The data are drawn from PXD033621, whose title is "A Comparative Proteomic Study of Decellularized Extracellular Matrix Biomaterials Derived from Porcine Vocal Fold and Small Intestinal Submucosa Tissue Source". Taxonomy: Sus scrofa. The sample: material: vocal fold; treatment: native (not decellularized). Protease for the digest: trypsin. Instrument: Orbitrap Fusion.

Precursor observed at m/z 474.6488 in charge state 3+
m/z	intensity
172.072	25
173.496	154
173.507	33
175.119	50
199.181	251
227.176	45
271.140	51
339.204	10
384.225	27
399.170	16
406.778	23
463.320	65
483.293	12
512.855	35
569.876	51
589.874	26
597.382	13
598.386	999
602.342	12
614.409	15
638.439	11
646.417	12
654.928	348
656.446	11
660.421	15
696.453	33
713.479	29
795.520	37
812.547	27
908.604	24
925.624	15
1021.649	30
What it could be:
1. LLGNVIVVVLARR (confidence 0.80)
2. LLGNVLVVVLARR (confidence 0.20)
Precursor neutral mass: 1420.925 Da
Annotation, taking the likeliest candidate:
  175.119 y1
  614.409 y5
  713.479 y6
  812.547 y7
  406.778 y7++
  925.624 y8
  463.320 y8++
  512.855 y9++
  569.876 y10++
  598.386 y11++
  654.928 y12++
  227.176 b2
  597.382 y5-NH3
  696.453 y6-NH3
  795.520 y7-NH3
  908.604 y8-NH3
  589.874 y11-NH3++
  646.417 y12-NH3++
  199.181 a2
  172.072 internal-GN
  271.140 internal-GNV
  384.225 internal-LGNV